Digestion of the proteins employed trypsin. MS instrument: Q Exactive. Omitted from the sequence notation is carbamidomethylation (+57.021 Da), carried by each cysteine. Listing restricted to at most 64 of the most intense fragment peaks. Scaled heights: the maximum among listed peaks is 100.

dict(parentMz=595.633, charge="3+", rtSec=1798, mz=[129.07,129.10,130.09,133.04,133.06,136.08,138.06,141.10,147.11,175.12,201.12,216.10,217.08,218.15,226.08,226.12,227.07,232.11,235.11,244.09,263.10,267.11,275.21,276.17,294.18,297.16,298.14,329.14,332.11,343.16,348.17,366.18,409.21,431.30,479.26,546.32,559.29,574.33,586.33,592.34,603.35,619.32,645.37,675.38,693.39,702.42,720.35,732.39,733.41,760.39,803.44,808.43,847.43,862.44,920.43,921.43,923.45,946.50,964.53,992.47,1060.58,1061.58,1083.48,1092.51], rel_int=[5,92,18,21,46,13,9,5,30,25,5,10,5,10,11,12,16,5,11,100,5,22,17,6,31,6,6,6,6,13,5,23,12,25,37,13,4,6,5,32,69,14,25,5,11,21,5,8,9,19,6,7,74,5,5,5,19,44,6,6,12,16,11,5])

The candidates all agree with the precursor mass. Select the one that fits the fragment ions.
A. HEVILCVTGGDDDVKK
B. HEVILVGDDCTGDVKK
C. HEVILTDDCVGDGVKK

Chosen: C (HEVILTDDCVGDGVKK). Count the b and y ions that match: 6 for A, 7 for B and 16 for C.

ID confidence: high
Ions assigned: y1 at 147.11 | y2 at 275.21 | y4 at 431.30 | y5 at 546.32 | y6 at 603.35 | y7 at 702.42 | y8 at 862.44 | y10 at 1092.51 | b2 at 267.11 | b3 at 366.18 | b4 at 479.26 | b5 at 592.34 | b6 at 693.39 | b7 at 808.43 | b8 at 923.45 | b9 at 1083.48 | y1-H2O at 129.10 | y1-NH3 at 130.09 | y6-NH3 at 586.33 | b3-H2O at 348.17 | b5-H2O at 574.33 | b6-H2O at 675.38 | int VGDG at 329.14 | int TDD at 332.11 | imm. C(cam) at 133.04